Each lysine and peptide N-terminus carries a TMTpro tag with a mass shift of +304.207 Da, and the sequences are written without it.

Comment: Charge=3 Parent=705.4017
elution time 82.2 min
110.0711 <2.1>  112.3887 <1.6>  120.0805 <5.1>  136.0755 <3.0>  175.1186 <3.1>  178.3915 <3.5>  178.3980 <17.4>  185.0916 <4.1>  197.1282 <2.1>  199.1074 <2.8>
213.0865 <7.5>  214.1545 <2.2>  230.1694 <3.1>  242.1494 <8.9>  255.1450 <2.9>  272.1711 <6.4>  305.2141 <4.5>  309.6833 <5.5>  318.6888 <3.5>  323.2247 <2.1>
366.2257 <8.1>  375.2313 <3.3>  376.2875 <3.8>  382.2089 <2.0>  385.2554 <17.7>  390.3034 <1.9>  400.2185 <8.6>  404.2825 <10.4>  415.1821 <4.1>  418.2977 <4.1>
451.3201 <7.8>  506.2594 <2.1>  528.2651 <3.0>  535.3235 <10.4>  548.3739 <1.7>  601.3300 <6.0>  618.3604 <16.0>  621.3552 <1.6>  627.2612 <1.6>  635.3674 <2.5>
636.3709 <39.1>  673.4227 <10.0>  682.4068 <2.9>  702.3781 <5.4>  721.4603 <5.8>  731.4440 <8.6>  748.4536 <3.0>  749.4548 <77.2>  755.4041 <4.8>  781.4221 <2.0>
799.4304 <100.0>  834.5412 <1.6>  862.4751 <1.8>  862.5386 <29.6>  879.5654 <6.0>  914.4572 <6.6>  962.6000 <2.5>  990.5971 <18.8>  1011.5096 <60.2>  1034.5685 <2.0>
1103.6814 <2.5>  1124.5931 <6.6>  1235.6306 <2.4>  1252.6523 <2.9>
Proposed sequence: VMTLLQLPDPTTDLPR (prob. 99%)
Molecular formula: C88[13C]7H161N21[15N]2O28S
Matched intensity: 82%
Cleavages seen: 14 of 15
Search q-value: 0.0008
Protein's organism: Saccharomyces cerevisiae
Precursor neutral mass: 2113.183 Da
Residues the ladder does not order: T12-D13
Assigned peaks: 175.1186 -> y1 | 185.0916 -> int PD-28 | 199.1074 -> int PT | 213.0865 -> int PD | 214.1545 -> int LQ-28 | 242.1494 -> int LQ | 255.1450 -> y2-17 | 272.1711 -> y2 | 305.2141 -> whole tag | 376.2875 -> a1 | 385.2554 -> y3 | 400.2185 -> y7^2 | 404.2825 -> b1 | 415.1821 -> int DPTT | 506.2594 -> y9^2 | 528.2651 -> int PTTDL | 535.3235 -> b2 | 601.3300 -> y5 | 618.3604 -> b3-18 | 627.2612 -> int PDPTTD | 636.3709 -> b3 | 702.3781 -> y6 | 721.4603 -> a4 | 731.4440 -> b4-18 | 749.4548 -> b4 | 781.4221 -> y7-18 | 799.4304 -> y7 | 834.5412 -> a5 | 862.5386 -> b5 | 914.4572 -> y8 | 962.6000 -> a6 | 990.5971 -> b6 | 1011.5096 -> y9 | 1103.6814 -> b7 | 1124.5931 -> y10 | 1235.6306 -> y11-17 | 1252.6523 -> y11

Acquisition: The sample comes from Saccharomyces cerevisiae. Sample details: strain: W303; material: cells; genotype: wild type; medium: YEPD (yeast extract, peptone, glucose); method: TMT isobaric labelling. Protease used: trypsin. Fragmentation was carried out by HCD.